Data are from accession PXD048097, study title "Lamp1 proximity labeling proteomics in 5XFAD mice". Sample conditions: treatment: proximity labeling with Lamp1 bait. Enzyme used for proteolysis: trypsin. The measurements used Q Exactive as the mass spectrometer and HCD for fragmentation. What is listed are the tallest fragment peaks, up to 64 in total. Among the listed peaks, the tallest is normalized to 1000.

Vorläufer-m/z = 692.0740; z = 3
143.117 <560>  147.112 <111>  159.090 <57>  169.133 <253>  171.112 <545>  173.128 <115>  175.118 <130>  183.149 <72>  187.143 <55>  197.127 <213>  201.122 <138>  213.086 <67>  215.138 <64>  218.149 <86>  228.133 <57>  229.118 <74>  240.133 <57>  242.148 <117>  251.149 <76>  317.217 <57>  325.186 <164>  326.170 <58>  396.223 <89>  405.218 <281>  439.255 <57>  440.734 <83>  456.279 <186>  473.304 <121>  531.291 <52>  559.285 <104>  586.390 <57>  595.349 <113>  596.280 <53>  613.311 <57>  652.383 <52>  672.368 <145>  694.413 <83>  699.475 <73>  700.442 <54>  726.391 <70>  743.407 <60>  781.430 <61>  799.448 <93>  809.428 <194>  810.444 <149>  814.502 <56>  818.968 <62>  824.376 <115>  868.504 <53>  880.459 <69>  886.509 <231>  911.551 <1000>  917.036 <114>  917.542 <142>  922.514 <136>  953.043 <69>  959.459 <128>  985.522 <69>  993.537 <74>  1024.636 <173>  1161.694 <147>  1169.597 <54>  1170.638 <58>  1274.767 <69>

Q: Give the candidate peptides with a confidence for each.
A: GLAPVQAYLHIPDIIK(+27.99)VAK
Conf.: 0.90
Not ruled out: none

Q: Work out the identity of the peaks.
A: y8 (911.551) | a2 (143.117) | b2 (171.112) | int. PV-CO (169.133) | int. PV (197.127) | y8++ (456.279) | y9 (1024.636) | int. PVQ (325.186) | y10 (1161.694) | int. PVQAYL (672.368) | y16++ iso1 (917.542) | y2-NH3 (201.122) | y4 (473.304) | b3 (242.148) | y16++ (917.036) | y1 (147.112) | int. PVQAY (559.285) | int. APVQ (396.223) | y2 (218.149) | int. PDIIK(+27.99)V (694.413) | int. LH (251.149) | int. DI (229.118) | y6 (699.475) | y11 (1274.767) | int. PD (213.086) | y14++ (818.968) | int. IPD (326.170) | int. VQ (228.133) | y3 (317.217) | y5 (586.390) | int. IPDI (439.255) | y7 (814.502) | y15++ (868.504)

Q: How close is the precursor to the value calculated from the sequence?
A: A theoretical m/z of 692.0735 puts the error at +0.7 ppm.

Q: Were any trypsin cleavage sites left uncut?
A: No missed sites.